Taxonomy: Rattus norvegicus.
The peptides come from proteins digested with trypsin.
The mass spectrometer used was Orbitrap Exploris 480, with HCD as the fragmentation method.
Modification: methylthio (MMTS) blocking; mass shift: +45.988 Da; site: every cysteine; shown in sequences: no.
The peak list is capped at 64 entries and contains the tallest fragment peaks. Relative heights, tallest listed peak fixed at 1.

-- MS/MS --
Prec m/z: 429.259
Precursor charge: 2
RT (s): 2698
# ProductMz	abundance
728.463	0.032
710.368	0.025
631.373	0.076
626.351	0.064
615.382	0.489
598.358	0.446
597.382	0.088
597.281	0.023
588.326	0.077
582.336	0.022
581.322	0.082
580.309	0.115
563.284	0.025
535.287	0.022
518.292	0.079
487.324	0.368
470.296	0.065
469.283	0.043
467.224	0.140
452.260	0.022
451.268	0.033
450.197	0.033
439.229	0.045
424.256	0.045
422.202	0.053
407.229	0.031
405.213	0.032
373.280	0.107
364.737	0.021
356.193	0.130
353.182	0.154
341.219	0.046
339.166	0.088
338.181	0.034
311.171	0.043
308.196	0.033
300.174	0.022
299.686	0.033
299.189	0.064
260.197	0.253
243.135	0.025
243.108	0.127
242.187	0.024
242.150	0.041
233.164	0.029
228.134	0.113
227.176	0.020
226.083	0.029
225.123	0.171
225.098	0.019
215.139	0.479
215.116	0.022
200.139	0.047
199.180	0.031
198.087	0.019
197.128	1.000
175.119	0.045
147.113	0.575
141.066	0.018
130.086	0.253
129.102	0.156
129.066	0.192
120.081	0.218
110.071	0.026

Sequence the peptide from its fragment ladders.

For the precursor at m/z 429.259 in charge state 2+, the neutral mass is 856.503 Da.

y ions in order from the C-terminus, measured from water plus a proton (19.018):
y1 147.113: +128.095 = K
y2 260.197: +113.084 = L/I
y3 373.280: +113.083 = L/I
y4 487.324: +114.044 = N
y5 615.382: +128.058 = Q
y6 728.463: +113.081 = L/I
Gap from the last y ion to MH+: 129.05 = E

EIQNLIK, calculated mass 856.502 Da, is the peptide that was matched. Caveat: nothing in these steps tells L from I.

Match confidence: 0.99
Fragment assignments:
- 129.102: y1-H2O
- 130.086: y1-NH3
- 147.113: y1
- 199.180: internal-LI-CO
- 200.139: internal-NL-CO
- 215.116: internal-QN-CO
- 215.139: a2
- 225.123: b2-H2O
- 227.176: internal-LI
- 228.134: internal-NL
- 242.150: internal-IQ
- 242.187: y2-H2O
- 243.108: internal-QN
- 243.135: b2
- 260.197: y2
- 308.196: y5(2+)
- 341.219: internal-NLI
- 353.182: b3-H2O
- 356.193: internal-IQN
- 364.737: y6(2+)
- 373.280: y3
- 467.224: b4-H2O
- 470.296: y4-NH3
- 487.324: y4
- 580.309: b5-H2O
- 598.358: y5-NH3
- 615.382: y5
- 728.463: y6